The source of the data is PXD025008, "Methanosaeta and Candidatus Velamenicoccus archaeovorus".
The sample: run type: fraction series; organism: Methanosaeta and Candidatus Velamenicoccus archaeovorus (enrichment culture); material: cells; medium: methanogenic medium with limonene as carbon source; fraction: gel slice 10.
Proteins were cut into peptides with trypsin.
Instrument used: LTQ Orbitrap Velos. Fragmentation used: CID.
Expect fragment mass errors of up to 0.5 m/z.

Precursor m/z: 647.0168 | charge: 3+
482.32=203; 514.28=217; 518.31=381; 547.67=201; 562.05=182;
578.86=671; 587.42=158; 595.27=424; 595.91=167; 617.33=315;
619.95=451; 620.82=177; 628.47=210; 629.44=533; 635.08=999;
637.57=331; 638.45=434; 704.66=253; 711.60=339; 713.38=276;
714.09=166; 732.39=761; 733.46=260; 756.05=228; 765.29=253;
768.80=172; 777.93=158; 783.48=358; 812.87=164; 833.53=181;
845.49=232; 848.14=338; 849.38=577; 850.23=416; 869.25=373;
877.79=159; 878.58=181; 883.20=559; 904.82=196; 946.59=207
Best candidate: IASIEPATPLTLDVDEVR (firm)
Mods: none | Theoretical neutral mass: 1938.0310 Da | Explained intensity: 42% | Bonds covered: 11 of 17 | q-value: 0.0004 | Measured neutral mass: 1938.029 Da | Residues the ladder does not order: I1-I4, P6-A7, P9-L10, D15-E16
Peak annotations:
514.28 b5
518.31 y4
578.86 y10^2+
617.33 y5
629.44 y11^2+
711.60 b14^2+
713.38 y13^2+
732.39 y6
733.46 y6 isotope
777.93 y14^2+
783.48 b8
833.53 b16^2+
845.49 y7
883.20 b17^2+
946.59 y8